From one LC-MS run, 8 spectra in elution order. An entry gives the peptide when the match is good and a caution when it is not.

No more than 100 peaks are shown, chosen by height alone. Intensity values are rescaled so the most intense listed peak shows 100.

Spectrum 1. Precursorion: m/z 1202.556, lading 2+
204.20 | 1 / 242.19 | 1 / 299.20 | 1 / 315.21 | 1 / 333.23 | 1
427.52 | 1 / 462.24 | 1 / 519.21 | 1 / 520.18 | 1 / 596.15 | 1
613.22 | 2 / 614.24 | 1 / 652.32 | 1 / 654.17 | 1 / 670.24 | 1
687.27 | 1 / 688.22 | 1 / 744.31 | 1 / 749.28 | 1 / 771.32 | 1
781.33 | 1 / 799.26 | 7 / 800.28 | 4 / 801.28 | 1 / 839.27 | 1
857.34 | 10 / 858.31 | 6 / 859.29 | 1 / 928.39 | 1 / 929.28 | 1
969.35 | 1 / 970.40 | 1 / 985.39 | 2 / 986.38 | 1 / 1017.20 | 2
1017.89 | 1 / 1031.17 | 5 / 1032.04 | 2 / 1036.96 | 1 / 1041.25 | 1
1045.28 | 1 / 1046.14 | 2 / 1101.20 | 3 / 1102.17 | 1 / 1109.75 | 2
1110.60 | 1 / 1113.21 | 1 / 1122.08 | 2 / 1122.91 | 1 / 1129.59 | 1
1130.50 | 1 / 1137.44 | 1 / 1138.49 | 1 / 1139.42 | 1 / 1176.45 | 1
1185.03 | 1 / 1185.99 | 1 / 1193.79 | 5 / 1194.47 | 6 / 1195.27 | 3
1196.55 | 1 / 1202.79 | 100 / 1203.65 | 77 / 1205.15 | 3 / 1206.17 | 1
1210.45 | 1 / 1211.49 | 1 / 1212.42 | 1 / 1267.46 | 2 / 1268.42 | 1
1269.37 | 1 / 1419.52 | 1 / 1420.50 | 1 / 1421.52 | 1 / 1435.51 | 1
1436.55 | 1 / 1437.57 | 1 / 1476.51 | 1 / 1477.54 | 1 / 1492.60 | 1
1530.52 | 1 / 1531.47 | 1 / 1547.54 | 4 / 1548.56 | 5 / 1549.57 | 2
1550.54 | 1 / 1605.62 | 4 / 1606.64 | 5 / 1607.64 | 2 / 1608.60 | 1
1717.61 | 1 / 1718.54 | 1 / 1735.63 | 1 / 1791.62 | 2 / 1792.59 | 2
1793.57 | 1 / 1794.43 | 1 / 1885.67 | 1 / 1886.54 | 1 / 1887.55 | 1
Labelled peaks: y2+ +GK 204.20, y3+ +E 333.23, y4+ +E 462.24, y5+ +G 519.21, y7+ +PA 687.27, y8+ +G 744.31, y9+ +P(+15.99) 857.34, y10+ +A 928.39, y11+ +G 985.39, y13+ +PQ 1210.45, y14+ +G 1267.46, y16+ +PA 1435.51, y17+ +G 1492.60, y18+ +P(+15.99) 1605.62, y20+ +GE 1791.62, y22++ +P(+15.99)K 1017.20, y23++ +G 1045.28, y24++ +Q 1109.75, b6+ 613.22, b8+ +GE 799.26, b10+ +P(+15.99)G 969.35, b12+ +PA 1137.44, b13+ +G 1194.47, b15+ +PQ 1419.52, b16+ +G 1476.51, b17+ +A 1547.54, b21+ 1885.67, y9-H2O+ 839.27, b6-NH3+ 596.15, b7-H2O+ 652.32, b8-H2O+ 781.33, b13-H2O+ 1176.45, b17-NH3+ 1530.52, a8+ 771.32, precursor-H2O++ 1193.79, y5+ isotope 520.18, y7+ isotope 688.22, b8+ isotope 800.28, y9+ isotope 858.31, y10+ isotope 929.28, b10+ isotope 970.40, y11+ isotope 986.38, y13+ isotope 1211.49, y14+ isotope 1268.42, b15+ isotope 1420.50, b17-NH3+ isotope 1531.47, y18+ isotope 1606.64, y20+ isotope 1792.59, b21+ isotope 1886.54
Match: GEQGP(+15.99)KGEP(+15.99)GPAGPQGAP(+15.99)GPAGEEGK
Confidence in the match: 0.75
Neutral mass: 2403.097 Da

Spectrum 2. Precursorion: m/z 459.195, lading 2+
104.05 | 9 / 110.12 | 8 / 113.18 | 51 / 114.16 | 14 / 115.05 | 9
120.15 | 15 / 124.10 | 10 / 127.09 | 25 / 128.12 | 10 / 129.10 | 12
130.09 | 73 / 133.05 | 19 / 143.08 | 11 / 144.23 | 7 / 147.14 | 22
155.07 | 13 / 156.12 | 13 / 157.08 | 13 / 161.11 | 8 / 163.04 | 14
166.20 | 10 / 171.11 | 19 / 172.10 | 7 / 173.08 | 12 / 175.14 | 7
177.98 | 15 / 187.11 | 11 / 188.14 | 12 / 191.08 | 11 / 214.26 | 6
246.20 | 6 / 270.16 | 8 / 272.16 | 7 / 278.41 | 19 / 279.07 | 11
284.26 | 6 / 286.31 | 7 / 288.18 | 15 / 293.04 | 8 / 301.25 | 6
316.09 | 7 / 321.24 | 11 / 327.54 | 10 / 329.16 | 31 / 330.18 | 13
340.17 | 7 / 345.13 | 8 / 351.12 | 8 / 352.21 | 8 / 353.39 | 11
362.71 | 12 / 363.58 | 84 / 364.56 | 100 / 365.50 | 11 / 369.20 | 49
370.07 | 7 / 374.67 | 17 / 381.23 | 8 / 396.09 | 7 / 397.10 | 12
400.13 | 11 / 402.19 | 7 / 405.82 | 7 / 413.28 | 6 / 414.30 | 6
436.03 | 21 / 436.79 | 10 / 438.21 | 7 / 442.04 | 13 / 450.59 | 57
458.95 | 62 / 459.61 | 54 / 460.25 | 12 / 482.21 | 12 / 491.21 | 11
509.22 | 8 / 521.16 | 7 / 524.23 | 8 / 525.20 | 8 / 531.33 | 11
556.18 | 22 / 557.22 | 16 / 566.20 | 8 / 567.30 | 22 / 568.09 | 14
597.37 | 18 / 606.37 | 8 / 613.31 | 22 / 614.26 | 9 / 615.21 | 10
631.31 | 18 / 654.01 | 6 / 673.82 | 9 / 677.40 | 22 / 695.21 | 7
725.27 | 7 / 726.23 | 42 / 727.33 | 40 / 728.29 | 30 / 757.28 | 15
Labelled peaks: y2+ +SR(+10.01) 272.16, y3+ +P 369.20, y4+ +I 482.21, y5+ +D 597.37, y6+ +C(+57.02) 757.28, b2+ +C(+57.02)C(+57.02) 321.24, b3+ +D 436.03, y3-H2O+ 351.12, y3-NH3+ 352.21, a1+ 133.05, a2+ 293.04, a4+ 521.16, precursor-H2O++ 450.59, y3+ isotope 370.07
Match: C(+57.02)C(+57.02)DIPSR(+10.01)
Confidence in the match: 0.75
Neutral mass: 916.375 Da

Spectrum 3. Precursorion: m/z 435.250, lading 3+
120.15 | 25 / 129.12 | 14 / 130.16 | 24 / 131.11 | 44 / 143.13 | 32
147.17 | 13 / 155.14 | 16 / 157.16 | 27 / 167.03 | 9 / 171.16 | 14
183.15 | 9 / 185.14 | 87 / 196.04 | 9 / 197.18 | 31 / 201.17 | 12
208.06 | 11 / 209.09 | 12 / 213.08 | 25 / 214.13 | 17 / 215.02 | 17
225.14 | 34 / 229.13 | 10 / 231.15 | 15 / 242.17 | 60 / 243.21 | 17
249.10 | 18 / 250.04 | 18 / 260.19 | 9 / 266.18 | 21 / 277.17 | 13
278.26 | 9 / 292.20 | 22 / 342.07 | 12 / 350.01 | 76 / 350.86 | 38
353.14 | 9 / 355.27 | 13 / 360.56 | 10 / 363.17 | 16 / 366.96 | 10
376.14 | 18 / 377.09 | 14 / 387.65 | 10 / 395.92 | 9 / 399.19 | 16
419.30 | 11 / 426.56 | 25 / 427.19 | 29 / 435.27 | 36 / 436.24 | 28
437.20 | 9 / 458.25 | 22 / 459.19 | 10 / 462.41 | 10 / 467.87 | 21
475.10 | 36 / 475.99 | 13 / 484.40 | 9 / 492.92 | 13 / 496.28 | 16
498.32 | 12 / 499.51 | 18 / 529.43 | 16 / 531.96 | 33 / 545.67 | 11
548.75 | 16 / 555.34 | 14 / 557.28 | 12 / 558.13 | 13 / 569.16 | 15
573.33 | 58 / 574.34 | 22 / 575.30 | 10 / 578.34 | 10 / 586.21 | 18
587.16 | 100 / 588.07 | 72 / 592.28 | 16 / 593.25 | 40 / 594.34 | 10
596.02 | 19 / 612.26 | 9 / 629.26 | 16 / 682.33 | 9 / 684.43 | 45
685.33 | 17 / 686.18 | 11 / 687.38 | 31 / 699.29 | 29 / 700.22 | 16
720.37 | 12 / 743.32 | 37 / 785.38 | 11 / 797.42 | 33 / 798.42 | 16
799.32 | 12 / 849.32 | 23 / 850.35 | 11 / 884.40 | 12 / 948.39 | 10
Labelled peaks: y1+ +R(+10.01) 185.14, y4+ +VTL 498.32, y6+ +DA 684.43, y7+ +I 797.42, y8++ +H 467.87, y9++ +G 496.28, y10++ +A 531.96, y11++ +Q 596.02, b2+ +IQ 242.17, y3+ or y7++ 399.19, y6+ isotope 685.33, y7+ isotope 798.42
Match: IQAGHIDAVTLR(+10.01)
Confidence in the match: 0.99
Intensity explained: 18%; Protein match: Melanotransferrin (MELTF, A0A8D1ED81); Species: Sus scrofa; Neutral mass: 1302.728 Da; Order not fixed by the main ion series: D7-A8, V9-L11

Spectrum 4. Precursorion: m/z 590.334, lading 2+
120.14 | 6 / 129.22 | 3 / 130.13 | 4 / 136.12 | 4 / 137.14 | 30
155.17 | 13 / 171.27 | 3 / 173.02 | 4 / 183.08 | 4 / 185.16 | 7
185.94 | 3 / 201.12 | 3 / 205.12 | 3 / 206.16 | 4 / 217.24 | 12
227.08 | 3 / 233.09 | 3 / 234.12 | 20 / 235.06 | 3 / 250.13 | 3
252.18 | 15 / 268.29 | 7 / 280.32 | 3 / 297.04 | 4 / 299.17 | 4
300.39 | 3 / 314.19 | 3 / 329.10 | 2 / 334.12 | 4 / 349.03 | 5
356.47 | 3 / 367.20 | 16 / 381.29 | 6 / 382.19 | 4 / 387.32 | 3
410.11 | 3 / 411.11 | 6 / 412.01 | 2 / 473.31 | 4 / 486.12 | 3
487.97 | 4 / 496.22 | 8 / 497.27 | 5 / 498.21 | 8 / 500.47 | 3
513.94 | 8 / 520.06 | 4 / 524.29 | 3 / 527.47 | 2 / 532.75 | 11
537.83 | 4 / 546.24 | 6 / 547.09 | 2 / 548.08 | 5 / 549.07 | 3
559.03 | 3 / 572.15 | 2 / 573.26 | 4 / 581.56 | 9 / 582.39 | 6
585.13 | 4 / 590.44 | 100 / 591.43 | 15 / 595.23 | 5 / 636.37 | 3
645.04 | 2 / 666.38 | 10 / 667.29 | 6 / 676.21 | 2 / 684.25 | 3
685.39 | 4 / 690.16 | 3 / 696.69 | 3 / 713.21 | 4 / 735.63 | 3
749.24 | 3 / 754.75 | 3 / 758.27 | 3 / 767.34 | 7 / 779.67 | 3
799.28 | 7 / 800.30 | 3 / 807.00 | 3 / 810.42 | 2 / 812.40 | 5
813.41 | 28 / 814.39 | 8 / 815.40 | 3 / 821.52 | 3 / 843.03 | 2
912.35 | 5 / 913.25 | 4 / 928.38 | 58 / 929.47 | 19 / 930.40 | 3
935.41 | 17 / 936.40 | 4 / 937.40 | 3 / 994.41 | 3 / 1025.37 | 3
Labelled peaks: y1+ +K(+8.01) 155.17, y2+ +I 268.29, y3+ +I 381.29, y5+ +VD 595.23, y6+ +A 666.38, y7+ +F 813.41, y8+ +D 928.38, y9++ +K(+8.01) 532.75, b2+ +DK(+8.01) 252.18, b3+ +D 367.20, b5+ +FA 585.13, b6+ +V 684.25, b7+ +D 799.28, b8+ +I 912.35, b9+ +I 1025.37, y1-H2O+ 137.14, y2-H2O+ 250.13, b2-H2O+ 234.12, b3-H2O+ 349.03, a4+ 486.12, y4+ or b4-H2O+ 496.22, precursor-H2O++ 581.56, imm. F 120.14, b7+ isotope 800.30, y7+ isotope 814.39, y8+ isotope 929.47
Match: DK(+8.01)DFAVDIIK(+8.01)
Confidence in the match: 0.99
Intensity explained: 43%; Neutral mass: 1178.653 Da; Order not fixed by the main ion series: none

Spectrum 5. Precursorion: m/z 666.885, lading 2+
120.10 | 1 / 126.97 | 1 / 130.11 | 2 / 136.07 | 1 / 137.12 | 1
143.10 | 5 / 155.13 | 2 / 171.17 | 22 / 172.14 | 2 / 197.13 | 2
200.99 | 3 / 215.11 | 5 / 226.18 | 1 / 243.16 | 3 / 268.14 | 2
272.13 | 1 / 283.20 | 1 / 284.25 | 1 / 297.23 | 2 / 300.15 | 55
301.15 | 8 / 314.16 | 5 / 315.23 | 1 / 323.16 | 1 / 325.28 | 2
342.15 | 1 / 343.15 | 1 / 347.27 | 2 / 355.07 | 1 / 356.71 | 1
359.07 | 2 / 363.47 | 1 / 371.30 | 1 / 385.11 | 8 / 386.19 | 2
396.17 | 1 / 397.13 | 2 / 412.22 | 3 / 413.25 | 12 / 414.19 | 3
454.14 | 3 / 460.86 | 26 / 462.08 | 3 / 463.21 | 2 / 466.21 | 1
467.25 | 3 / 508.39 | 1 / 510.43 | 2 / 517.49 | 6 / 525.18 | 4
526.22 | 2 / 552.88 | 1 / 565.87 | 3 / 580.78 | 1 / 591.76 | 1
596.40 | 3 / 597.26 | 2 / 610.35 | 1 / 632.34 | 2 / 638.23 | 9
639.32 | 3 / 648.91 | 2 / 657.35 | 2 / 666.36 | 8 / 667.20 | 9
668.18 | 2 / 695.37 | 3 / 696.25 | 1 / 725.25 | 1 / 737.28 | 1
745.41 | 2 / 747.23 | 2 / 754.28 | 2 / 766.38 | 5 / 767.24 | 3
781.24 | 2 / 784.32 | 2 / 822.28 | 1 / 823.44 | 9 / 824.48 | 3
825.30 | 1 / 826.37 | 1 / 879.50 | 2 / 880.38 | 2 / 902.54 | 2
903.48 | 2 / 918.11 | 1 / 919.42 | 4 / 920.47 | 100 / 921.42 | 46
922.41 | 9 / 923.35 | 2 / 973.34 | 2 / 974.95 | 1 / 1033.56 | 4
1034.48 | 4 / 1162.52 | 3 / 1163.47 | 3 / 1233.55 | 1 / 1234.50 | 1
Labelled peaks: y1+ +K(+8.01) 155.13, y4+ +ALQ 467.25, y5+ +E 596.40, y6+ +V 695.37, y7+ +A 766.38, y8+ +G 823.44, y8++ 412.22, y9+ +P 920.47, y9++ 460.86, y10+ +L 1033.56, y10++ 517.49, y11+ +E 1162.52, b2+ +VA 171.17, b3+ +E 300.15, b4+ +L 413.25, b7+ +PGA 638.23, b10-H2O+ 919.42, a2+ 143.10, a4+ 385.11, b4+ isotope 414.19, b7+ isotope 639.32, y6+ isotope 696.25, y7+ isotope 767.24, y8+ isotope 824.48, y9+ isotope 921.42, y11+ isotope 1163.47
Match: VAELPGAVEALQK(+8.01)
Confidence in the match: 0.99
Intensity explained: 68%; Neutral mass: 1331.755 Da; Order not fixed by the main ion series: V1-A2, A10-Q12

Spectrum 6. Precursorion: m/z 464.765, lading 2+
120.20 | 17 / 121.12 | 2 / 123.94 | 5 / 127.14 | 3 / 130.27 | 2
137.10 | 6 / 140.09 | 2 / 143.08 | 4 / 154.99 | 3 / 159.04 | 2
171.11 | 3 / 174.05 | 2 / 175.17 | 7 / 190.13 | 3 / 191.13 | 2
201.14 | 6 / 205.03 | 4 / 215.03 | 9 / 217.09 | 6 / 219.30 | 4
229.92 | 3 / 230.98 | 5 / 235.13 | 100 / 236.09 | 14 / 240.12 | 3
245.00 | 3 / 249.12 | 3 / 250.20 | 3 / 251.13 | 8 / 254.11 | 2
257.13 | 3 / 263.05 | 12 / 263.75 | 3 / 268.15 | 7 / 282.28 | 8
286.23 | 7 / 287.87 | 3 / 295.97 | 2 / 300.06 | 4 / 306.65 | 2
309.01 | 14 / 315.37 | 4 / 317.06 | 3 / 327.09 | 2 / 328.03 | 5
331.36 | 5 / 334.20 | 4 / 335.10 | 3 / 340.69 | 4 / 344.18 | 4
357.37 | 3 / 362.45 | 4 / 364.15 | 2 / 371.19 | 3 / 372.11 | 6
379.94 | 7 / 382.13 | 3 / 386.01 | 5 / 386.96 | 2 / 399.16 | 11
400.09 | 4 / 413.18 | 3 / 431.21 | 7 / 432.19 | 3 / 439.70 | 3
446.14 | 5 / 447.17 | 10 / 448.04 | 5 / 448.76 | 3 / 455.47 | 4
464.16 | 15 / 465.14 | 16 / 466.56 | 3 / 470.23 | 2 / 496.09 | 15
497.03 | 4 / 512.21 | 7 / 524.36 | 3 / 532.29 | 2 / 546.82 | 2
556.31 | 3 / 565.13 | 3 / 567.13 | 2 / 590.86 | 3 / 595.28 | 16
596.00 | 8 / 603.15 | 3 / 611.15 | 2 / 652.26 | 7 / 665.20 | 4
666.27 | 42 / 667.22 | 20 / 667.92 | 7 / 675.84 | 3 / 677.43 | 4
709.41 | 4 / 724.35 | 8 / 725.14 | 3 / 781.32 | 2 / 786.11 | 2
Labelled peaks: y1+ +K(+8.01) 154.99, y2+ +I 268.15, y4+ +DI 496.09, y5+ +V 595.28, y6+ +A 666.27, b2+ +DF 263.05, y2-NH3+ 251.13, y3-NH3+ 364.15, b2-H2O+ 245.00, a2+ 235.13, y4+ isotope 497.03, y6+ isotope 667.22
Match: DFAVDIIK(+8.01)
Confidence in the match: 0.95
Intensity explained: 36%; Neutral mass: 927.515 Da; Order not fixed by the main ion series: D1-F2, D5-I6

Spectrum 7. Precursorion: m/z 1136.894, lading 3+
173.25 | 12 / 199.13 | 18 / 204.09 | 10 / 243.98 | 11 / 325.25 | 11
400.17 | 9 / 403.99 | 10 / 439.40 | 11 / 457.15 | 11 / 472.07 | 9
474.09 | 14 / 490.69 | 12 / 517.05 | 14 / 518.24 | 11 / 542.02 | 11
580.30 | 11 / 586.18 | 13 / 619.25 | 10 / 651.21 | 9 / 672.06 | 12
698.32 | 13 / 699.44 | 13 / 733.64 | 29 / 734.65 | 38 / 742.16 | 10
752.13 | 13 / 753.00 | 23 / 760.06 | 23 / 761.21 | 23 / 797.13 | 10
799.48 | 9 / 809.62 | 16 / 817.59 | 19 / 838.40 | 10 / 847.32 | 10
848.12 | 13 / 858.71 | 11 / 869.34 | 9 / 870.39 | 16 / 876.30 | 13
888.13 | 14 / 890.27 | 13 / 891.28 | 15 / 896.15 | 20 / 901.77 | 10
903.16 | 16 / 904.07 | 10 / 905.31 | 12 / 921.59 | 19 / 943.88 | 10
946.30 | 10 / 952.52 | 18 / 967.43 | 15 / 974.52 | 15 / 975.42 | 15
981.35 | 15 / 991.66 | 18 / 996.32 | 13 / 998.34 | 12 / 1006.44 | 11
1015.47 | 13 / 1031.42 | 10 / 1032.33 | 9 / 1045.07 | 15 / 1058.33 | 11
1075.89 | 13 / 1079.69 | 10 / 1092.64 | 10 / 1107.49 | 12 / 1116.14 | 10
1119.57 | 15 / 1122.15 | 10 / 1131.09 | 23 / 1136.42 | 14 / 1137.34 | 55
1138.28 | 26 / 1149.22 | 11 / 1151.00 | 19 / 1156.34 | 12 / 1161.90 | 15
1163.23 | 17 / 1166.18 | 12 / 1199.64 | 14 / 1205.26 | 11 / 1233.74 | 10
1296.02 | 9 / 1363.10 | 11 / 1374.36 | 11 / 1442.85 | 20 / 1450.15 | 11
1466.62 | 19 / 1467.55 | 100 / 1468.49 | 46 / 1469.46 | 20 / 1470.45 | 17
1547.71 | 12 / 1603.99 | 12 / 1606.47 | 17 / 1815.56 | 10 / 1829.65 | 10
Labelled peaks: y5+ 651.21, y13+ 1466.62, y15++ +II 847.32, y20++ 1131.09, b6+ 699.44, b8+ +FE 975.42, b15++ 858.71, a2+ 199.13
Match: ILDEEVFEGDVQELVIIPGVQAAYESC(+57.02)EQK isolated at M+1
Confidence in the match: 0.40
Neutral mass: 3407.660 Da (M+1 peak)

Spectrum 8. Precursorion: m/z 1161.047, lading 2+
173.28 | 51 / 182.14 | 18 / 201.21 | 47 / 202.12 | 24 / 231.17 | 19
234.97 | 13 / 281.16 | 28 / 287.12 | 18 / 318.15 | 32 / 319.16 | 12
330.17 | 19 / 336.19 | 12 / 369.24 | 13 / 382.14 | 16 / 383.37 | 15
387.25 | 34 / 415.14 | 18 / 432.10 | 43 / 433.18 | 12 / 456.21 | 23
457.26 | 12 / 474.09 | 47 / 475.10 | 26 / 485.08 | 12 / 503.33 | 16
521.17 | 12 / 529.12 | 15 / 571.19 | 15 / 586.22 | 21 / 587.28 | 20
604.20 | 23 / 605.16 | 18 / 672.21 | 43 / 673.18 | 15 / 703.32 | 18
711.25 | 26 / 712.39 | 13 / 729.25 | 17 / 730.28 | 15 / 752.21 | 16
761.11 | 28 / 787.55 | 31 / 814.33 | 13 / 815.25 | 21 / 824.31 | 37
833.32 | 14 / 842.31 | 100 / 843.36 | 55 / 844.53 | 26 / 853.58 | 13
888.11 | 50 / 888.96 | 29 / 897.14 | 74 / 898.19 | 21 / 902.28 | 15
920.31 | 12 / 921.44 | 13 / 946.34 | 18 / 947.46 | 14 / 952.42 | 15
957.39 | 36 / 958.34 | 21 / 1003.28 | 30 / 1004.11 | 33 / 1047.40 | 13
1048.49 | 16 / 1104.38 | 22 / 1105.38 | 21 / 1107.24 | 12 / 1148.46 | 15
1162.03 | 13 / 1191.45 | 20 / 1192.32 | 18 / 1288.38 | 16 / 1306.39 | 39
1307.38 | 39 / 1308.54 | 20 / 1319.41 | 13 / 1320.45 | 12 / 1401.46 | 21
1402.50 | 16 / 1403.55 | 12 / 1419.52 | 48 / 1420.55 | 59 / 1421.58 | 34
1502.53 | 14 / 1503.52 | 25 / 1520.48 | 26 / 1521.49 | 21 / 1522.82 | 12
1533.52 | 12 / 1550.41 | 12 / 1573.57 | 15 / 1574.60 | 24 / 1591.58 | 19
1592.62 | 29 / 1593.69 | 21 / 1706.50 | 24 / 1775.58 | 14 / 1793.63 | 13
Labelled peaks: y2+ +VY 281.16, y3+ +T 382.14, y4+ +F 529.12, y6+ +NS 730.28, y8+ +TA 902.28, y14+ 1592.62, b4+ 387.25, b5+ +S 474.09, b6+ +P 571.19, b7+ +T 672.21, b8+ +G 729.25, b9+ +I 842.31, b10+ +D 957.39, b11+ +F 1104.38, b12+ +S 1191.45, b13+ +D 1306.39, b14+ +I 1419.52, b15+ +T 1520.48, b16+ +A 1591.58, b8-H2O+ 711.25, b9-H2O+ 824.31, b13-H2O+ 1288.38, b14-H2O+ 1401.46, b15-H2O+ 1502.53, b16-H2O+ 1573.57, a9+ 814.33, b7+ isotope 673.18, b8-H2O+ isotope 712.39, b9+ isotope 843.36, b10+ isotope 958.34, b12+ isotope 1192.32, b13+ isotope 1307.38, b14-H2O+ isotope 1402.50, b15+ isotope 1521.49, y14+ isotope 1593.69
Match: TGLDSPTGIDFSDITANSFTVY
Confidence in the match: 0.99
Intensity explained: 40%; Neutral mass: 2320.079 Da; Cleavage: one end was not made by the enzyme; Order not fixed by the main ion series: T1-D4, N17-S18, V21-Y22

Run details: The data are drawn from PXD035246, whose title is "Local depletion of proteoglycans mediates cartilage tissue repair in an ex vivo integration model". Sample origin: Sus scrofa domesticus. Porcine articular cartilage explants were injured (cut) or left uninjured and cultured to study how damaged cartilage surfaces integrate. Newly synthesized proteins were labelled by pulsed SILAC (heavy arginine and lysine for 7 days after a light pre-culture) and the integration tissue was analysed by proteomics. Explants homogenized in Tris with inhibitors, reduced with DTT, alkylated with iodoacetamide, GuHCl resuspension, trypsin digestion, C18 SPE; nanoLC on 50 cm EASY-Spray C18, 60 min gradient, Orbitrap Fusion Lumos DDA with CID ion-trap MS2. Recorded for this sample: material: articular cartilage explant; medium: SILAC DMEM with 10% dialyzed FBS, heavy arginine and lysine. Enzyme used for proteolysis: trypsin. Acquired on Orbitrap Fusion Lumos with HCD. The fragment scans are low resolution (about ±0.5 m/z).